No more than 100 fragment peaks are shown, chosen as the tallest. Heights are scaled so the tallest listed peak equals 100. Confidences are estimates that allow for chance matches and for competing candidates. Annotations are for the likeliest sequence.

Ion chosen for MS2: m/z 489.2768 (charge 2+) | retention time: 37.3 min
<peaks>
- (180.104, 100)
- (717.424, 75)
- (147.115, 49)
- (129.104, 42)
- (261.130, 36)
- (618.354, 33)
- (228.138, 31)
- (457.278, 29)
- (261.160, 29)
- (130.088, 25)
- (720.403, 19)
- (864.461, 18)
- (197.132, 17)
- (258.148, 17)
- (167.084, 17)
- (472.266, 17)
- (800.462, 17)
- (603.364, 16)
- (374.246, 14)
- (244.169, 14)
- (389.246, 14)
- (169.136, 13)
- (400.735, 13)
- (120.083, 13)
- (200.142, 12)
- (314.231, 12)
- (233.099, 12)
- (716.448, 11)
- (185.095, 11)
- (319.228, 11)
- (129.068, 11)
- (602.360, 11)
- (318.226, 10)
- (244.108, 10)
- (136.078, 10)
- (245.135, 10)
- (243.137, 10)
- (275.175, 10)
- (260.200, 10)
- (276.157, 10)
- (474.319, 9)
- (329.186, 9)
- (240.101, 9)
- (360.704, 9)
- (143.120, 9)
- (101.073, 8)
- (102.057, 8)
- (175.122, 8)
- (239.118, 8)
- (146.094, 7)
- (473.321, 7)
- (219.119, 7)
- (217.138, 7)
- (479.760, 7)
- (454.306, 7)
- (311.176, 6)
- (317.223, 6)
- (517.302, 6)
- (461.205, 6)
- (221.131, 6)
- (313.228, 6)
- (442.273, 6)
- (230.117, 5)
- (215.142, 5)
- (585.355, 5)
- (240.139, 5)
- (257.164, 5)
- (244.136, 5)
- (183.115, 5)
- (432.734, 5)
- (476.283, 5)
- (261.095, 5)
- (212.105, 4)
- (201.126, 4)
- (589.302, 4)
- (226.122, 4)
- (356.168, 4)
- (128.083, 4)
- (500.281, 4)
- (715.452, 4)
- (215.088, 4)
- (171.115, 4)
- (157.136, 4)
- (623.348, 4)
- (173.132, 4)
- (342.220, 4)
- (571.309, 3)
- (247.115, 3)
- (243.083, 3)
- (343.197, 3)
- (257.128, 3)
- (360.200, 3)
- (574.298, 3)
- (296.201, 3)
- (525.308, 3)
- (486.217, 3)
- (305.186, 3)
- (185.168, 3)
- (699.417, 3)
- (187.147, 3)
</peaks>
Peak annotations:
ion	m/z
y1 +K	147.115
y2 +E	276.157
y3 +L	389.246
y4 +Q	517.302
y5 +T	618.354
y6 +V	717.424
y7 +M(ox)	864.461
y7^2+	432.734
b2 +LM(ox)	261.130
b3 +V	360.200
y1-H2O	129.104
y1-NH3	130.088
y2-H2O	258.148
y4-NH3	500.281
y6-H2O	699.417
y7-CH4SO	800.462
y7-CH4SO^2+	400.735
b2-CH4SO	197.132
b3-CH4SO	296.201
b5-CH4SO	525.308
precursor-CH4SO^2+	457.278
internal VTQ-H2O	311.176
internal VTQ	329.186
internal VTQL	442.273
immonium Q	101.073
immonium E	102.057
Best candidate: LM(ox)VTQLEK - confident
Theoretical neutral mass: 976.5263 Da | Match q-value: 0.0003 | Neutral mass: 976.539 Da | Order taken from the database: none

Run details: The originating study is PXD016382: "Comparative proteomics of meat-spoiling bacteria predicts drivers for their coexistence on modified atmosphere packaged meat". Experimental condition: material: bacterial cells; medium: meat simulation medium; time: exponential growth phase. Proteins were subjected to digestion with trypsin. The spectra come from Q Exactive HF-X, and fragmentation was by HCD.